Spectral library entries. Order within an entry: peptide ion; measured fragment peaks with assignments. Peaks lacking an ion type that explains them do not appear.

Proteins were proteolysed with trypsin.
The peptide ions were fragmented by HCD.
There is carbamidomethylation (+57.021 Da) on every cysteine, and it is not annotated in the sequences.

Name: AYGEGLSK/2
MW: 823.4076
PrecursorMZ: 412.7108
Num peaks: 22
129.102 61 y1-18
136.076 89 immonium Y
143.118 2 GL-28 internal
147.113 6 y1
171.112 2 GL internal
173.129 5 LS-28 internal
183.113 3 LS-18 internal
201.124 8 LS internal
207.113 94 a2
216.134 5 y2-18
221.092 2 YG internal
234.144 24 y2
235.108 10 b2
244.094 8 GEG internal
347.229 2 y3
357.175 2 GEGL internal
377.190 4 y7^2+
404.250 15 y4
533.291 5 y5
572.305 5 y6-18
590.314 100 y6
753.379 16 y7
Assignment confidence: 99%

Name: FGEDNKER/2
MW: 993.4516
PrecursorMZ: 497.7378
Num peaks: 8
120.081 100 immonium F
175.118 19 y1
177.102 17 a2
205.097 27 b2
546.300 20 y4
661.334 14 y5
790.385 11 y6
847.396 21 y7
Assignment confidence: 90%

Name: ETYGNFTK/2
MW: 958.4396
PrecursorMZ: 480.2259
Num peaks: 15
120.081 26 immonium F
129.102 13 y1-18
130.086 9 y1-17
136.076 100 immonium Y
147.113 21 y1
203.101 7 a2
213.087 14 b2-18
248.160 18 y2
335.134 7 YGN internal
365.181 10 y6^2+
395.228 13 y3
509.271 9 y4
549.270 8 y5-17
566.293 66 y5
729.357 34 y6
Assignment confidence: 99%

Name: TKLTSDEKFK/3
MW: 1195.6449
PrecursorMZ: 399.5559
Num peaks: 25
120.081 7 immonium F
129.102 100 y1-18
130.087 8 y1-17
147.113 12 y1
187.144 13 LT-28 internal
189.087 4 TS internal
212.140 5 b2-18
215.139 11 LT internal
230.150 12 b2
267.158 29 y4-18^2+
276.163 12 y4^2+
294.181 10 y2
325.224 4 b3-18
343.234 5 b3
377.194 6 y6^2+
393.882 4 p-17^3+
422.276 5 y3
427.716 10 y7^2+
484.259 12 y8^2+
548.305 5 y9^2+
551.322 9 y4
646.340 6 b6
666.342 8 y5
753.378 28 y6
854.426 21 y7
Assignment confidence: 99%

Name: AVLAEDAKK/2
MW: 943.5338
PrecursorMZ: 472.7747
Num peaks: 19
129.102 100 y1-18
130.086 11 y1-17
143.118 43 a2
147.113 18 y1
157.133 4 LA-28 internal
171.113 24 b2
185.130 2 LA internal
185.165 9 VL-28 internal
200.139 15 AK internal
213.159 4 VL internal
275.206 4 y2
284.194 2 b3
346.246 4 y3
387.150 4 AEDA internal
387.722 10 y7^2+
437.255 12 y8^2+
590.316 10 y5
661.350 26 y6
774.435 42 y7
Assignment confidence: 99%

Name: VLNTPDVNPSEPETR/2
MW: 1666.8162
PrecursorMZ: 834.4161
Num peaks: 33
175.119 4 y1
185.165 22 a2
188.103 9 NT-28 internal
198.087 3 NT-18 internal
213.087 6 PD internal
213.159 23 b2
216.098 20 NT internal
228.134 5 LN internal
276.166 11 y2
312.154 7 PDV internal
327.202 17 b3
329.181 5 LNT internal
400.257 4 a4
410.239 4 b4-18
426.196 9 PDVN internal
428.249 15 b4
502.261 47 y4
620.793 21 y11^2+
671.316 6 y12^2+
718.334 4 y6
719.333 11 y13-18^2+
719.822 7 y13-17^2+
721.390 4 b7-18
815.388 62 y7
825.408 4 p-18^2+
825.908 5 p-17^2+
836.415 4 b8-17
929.432 36 y8
1028.500 19 y9
1143.526 9 y10
1240.579 100 y11
1341.626 8 y12
1455.664 9 y13
Assignment confidence: 99%